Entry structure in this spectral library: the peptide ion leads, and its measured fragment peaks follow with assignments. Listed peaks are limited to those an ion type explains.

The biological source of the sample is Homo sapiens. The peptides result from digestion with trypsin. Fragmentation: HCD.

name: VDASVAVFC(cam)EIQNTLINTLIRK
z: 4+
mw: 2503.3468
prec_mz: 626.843
mz_values: [101.071, 102.055, 120.081, 133.043, 143.118, 159.076, 171.113, 187.071, 187.108, 197.128, 215.102, 215.137, 216.097, 242.150, 243.109, 256.092, 258.144, 262.085, 270.180, 274.103, 280.111, 286.139, 290.080, 303.213, 308.106, 311.171, 329.182, 344.155, 355.161, 357.215, 373.172, 403.164, 416.297, 437.149, 454.229, 457.241, 472.241, 485.821, 515.281, 525.265, 529.382, 536.348, 543.276, 550.234, 572.652, 593.369, 621.675, 624.336, 630.430, 642.345, 648.393, 648.888, 657.398, 713.939, 727.450, 744.472, 769.458, 769.955, 778.461, 849.966, 857.555, 923.500, 932.010, 970.638, 981.546, 1017.067, 1071.688, 1168.703, 1185.730, 1296.764, 1313.789, 1426.872]
intensity_values: [44, 48, 1000, 185, 71, 28, 82, 31, 129, 36, 178, 56, 35, 68, 41, 71, 106, 58, 27, 40, 37, 95, 204, 120, 137, 39, 93, 32, 192, 31, 92, 83, 70, 141, 139, 30, 55, 26, 35, 189, 65, 39, 217, 40, 30, 113, 26, 83, 92, 81, 100, 193, 206, 227, 39, 330, 62, 64, 212, 64, 276, 34, 177, 151, 34, 32, 109, 39, 179, 35, 113, 34]
annotation: ["imm(Q)", "imm(E)", "imm(F)", "imm(C(cam))", "internal VA-CO", "internal AS", "internal VA", "internal DA", "a2", "internal TL-H2O", "b2", "internal TL", "internal NT", "internal IQ", "internal QN", "internal DAS-H2O", "a3", "internal C(cam)E-CO", "internal VAV", "internal DAS", "internal FC(cam)-CO", "b3", "internal C(cam)E", "y2", "internal FC(cam)", "internal NTL-H2O", "internal NTL", "internal QNT", "b4-H2O", "internal SVAV", "b4", "internal C(cam)EI", "y3", "internal FC(cam)E", "b5-H2O", "internal IQNT", "b5", "y8(2+)", "a6", "b6-H2O", "y4", "y9(2+)", "b6", "internal FC(cam)EI", "y14(3+)", "y10(2+)", "y15(3+)", "b7-H2O", "y5", "b7", "y11-H2O(2+)", "y11-NH3(2+)", "y11(2+)", "y12(2+)", "y6-NH3", "y6", "y13-H2O(2+)", "y13-NH3(2+)", "y13(2+)", "y14-NH3(2+)", "y7", "y15-NH3(2+)", "y15(2+)", "y8", "y16(2+)", "y17(2+)", "y9", "y10-NH3", "y10", "y11-NH3", "y11", "y12"]
Chance of being right: 0.99

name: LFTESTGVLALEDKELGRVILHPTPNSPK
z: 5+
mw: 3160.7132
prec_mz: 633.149
mz_values: [102.055, 110.071, 120.081, 129.102, 147.112, 157.133, 159.076, 171.076, 171.112, 185.092, 185.128, 189.087, 199.107, 203.102, 213.087, 221.128, 228.097, 231.096, 233.164, 244.165, 246.108, 249.124, 258.144, 261.159, 300.117, 318.129, 331.197, 345.175, 362.208, 370.700, 428.213, 439.229, 542.292, 596.014, 629.547, 629.753, 643.342, 677.372, 715.067, 718.335, 738.745, 740.393, 764.949, 776.441, 809.463, 828.470, 862.151, 877.453, 891.163, 893.517, 934.181, 951.031, 990.543, 1015.555, 1072.097, 1107.614, 1164.160]
intensity_values: [51, 142, 952, 109, 33, 48, 41, 38, 65, 77, 59, 61, 63, 540, 41, 97, 54, 417, 1000, 108, 49, 67, 46, 327, 43, 72, 37, 60, 48, 249, 33, 47, 293, 44, 38, 39, 44, 114, 182, 48, 335, 312, 48, 372, 72, 245, 137, 41, 421, 82, 64, 64, 37, 94, 106, 131, 109]
annotation: ["imm(E)", "imm(H)", "imm(F)", "y1-H2O", "y1", "internal LA-CO", "internal TG", "internal ST-H2O", "internal LG", "internal SP", "internal LA", "internal ST", "internal PT", "internal TE-CO", "internal TE-H2O", "internal FT-CO", "internal STG-H2O", "internal TE", "a2", "y2", "internal STG", "internal FT", "internal KE", "b2", "internal TES-H2O", "internal TES", "y3", "internal STGV", "b3", "y7(2+)", "y4-NH3", "y8(2+)", "y5", "y16(3+)", "precursor-H2O(5+)", "precursor-H2O(5+) isotope", "y6", "y18(3+)", "y19(3+)", "b7-H2O", "y20(3+)", "y7", "y14(2+)", "y21(3+)", "y22(3+)", "y23(3+)", "y24(3+)", "y8", "y25(3+)", "y16(2+)", "y26(3+)", "y17(2+)", "y9", "y18(2+)", "y19(2+)", "y20(2+)", "y21(2+)"]
Chance of being right: 0.99

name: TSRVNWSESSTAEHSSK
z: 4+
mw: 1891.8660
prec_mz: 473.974
mz_values: [102.055, 110.071, 129.102, 130.086, 147.076, 147.113, 159.091, 161.092, 171.076, 175.071, 189.087, 199.071, 217.082, 225.099, 234.145, 321.176, 329.660, 345.189, 363.686, 364.179, 371.180, 372.692, 380.183, 414.695, 416.202, 423.702, 444.258, 458.236, 467.215, 522.732, 531.738, 540.282, 541.273, 558.300, 569.264, 575.251, 587.276, 640.301, 658.313, 741.347, 744.380, 759.360, 813.387, 828.386, 831.400, 846.395, 933.428]
intensity_values: [278, 667, 590, 282, 130, 316, 1000, 190, 240, 151, 527, 179, 357, 68, 117, 270, 113, 107, 78, 157, 282, 94, 281, 82, 92, 305, 69, 296, 505, 443, 153, 100, 107, 716, 108, 203, 329, 70, 502, 80, 260, 414, 102, 69, 98, 271, 282]
annotation: ["imm(E)", "imm(H)", "y1-H2O", "y1-NH3", "internal SS-CO", "y1", "imm(W)", "y3(2+)", "b2-H2O", "internal SS", "b2", "internal SE-H2O", "internal SE", "internal HS", "y2", "y3", "y6(2+)", "b3", "b6-H2O(2+)", "b6-NH3(2+)", "y7-H2O(2+)", "b6(2+)", "y7(2+)", "y8-H2O(2+)", "b7(2+)", "y8(2+)", "b4", "y4", "y9(2+)", "y10-H2O(2+)", "y10(2+)", "b5-H2O", "b5-NH3", "b5", "y5-H2O", "y11(2+)", "y5", "y6-H2O", "y6", "y7-H2O", "b6", "y7", "b7-H2O", "y8-H2O", "b7", "y8", "y9"]
Chance of being right: 0.99

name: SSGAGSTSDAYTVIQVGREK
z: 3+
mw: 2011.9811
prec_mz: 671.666
mz_values: [101.071, 102.055, 129.066, 129.102, 130.086, 136.075, 145.060, 147.076, 147.112, 157.060, 175.071, 186.087, 214.082, 216.097, 232.092, 273.119, 274.103, 275.134, 276.155, 285.118, 303.129, 342.140, 360.151, 489.276, 515.307, 588.343, 596.836, 632.357, 665.661, 689.868, 698.397, 699.372, 716.403, 733.383, 783.906, 818.420, 827.421, 829.488, 846.927, 855.933, 891.452, 910.954, 911.452, 919.963, 928.559, 1029.604, 1192.670, 1263.698]
intensity_values: [156, 170, 337, 191, 94, 125, 95, 472, 155, 265, 306, 73, 681, 75, 473, 60, 39, 185, 43, 57, 146, 65, 43, 301, 39, 211, 53, 150, 79, 120, 39, 55, 429, 364, 389, 45, 249, 440, 104, 1000, 184, 44, 72, 365, 240, 425, 212, 106]
annotation: ["imm(Q)", "imm(E)", "internal GA", "y1-H2O", "y1-NH3", "imm(Y)", "internal SG", "a2", "y1", "b2-H2O", "b2", "internal GAG", "b3-H2O", "internal SGA", "b3", "internal SGAG", "internal SDA", "a4", "y2", "b4-H2O", "b4", "b5-H2O", "b5", "y4", "y9(2+)", "y5", "y10(2+)", "y11(2+)", "precursor-H2O(3+)", "y12(2+)", "y6-H2O", "y6-NH3", "y6", "y13(2+)", "y14(2+)", "y15-H2O(2+)", "y15(2+)", "y7", "y16-H2O(2+)", "y16(2+)", "y17(2+)", "y18-H2O(2+)", "y18-NH3(2+)", "y18(2+)", "y8", "y9", "y10", "y11"]
Chance of being right: 0.99

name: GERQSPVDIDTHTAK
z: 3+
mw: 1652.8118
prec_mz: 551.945
mz_values: [102.055, 110.071, 129.102, 130.086, 147.112, 159.076, 169.133, 187.071, 197.129, 201.123, 218.150, 229.118, 239.114, 270.150, 270.630, 271.122, 279.155, 279.634, 310.151, 312.154, 319.156, 319.197, 319.649, 328.161, 336.669, 340.161, 343.172, 354.139, 368.693, 377.697, 384.207, 393.211, 435.209, 438.245, 450.724, 455.186, 456.255, 471.229, 530.269, 539.291, 540.251, 541.233, 548.784, 557.303, 558.260, 637.307, 654.323, 655.314, 668.317, 672.329, 709.832, 726.390, 754.379, 767.401, 785.414, 869.410, 882.431, 900.439, 982.489, 999.512, 1096.559]
intensity_values: [56, 212, 205, 138, 192, 43, 173, 56, 69, 265, 90, 68, 119, 38, 54, 65, 103, 149, 38, 188, 505, 146, 256, 1000, 46, 66, 107, 48, 43, 142, 38, 85, 156, 62, 64, 82, 165, 87, 165, 73, 200, 98, 87, 376, 994, 34, 123, 64, 47, 744, 47, 148, 266, 67, 315, 731, 190, 992, 39, 119, 37]
annotation: ["imm(E)", "imm(H)", "y1-H2O", "y1-NH3", "y1", "a2", "internal PV-CO", "b2", "internal PV", "y2-NH3", "y2", "internal DI", "internal TH", "y5-H2O(2+)", "b5-H2O(2+)", "b5-NH3(2+)", "y5(2+)", "b5(2+)", "internal HTA", "internal PVD", "b6-H2O(2+)", "y3", "b6-NH3(2+)", "b6(2+)", "y6(2+)", "internal THT", "b3", "internal DTH", "b7-H2O(2+)", "b7(2+)", "y7-H2O(2+)", "y7(2+)", "b8(2+)", "y4-H2O", "y8(2+)", "internal DTHT", "y4", "b4", "a5", "y5-H2O", "b5-H2O", "b5-NH3", "y10(2+)", "y5", "b5", "b6-H2O", "y6-H2O", "b6", "b12(2+)", "y6", "b13-H2O(2+)", "a7", "b7", "y7-H2O", "y7", "b8", "y8-H2O", "y8", "b9", "y9", "y10"]
Chance of being right: 0.99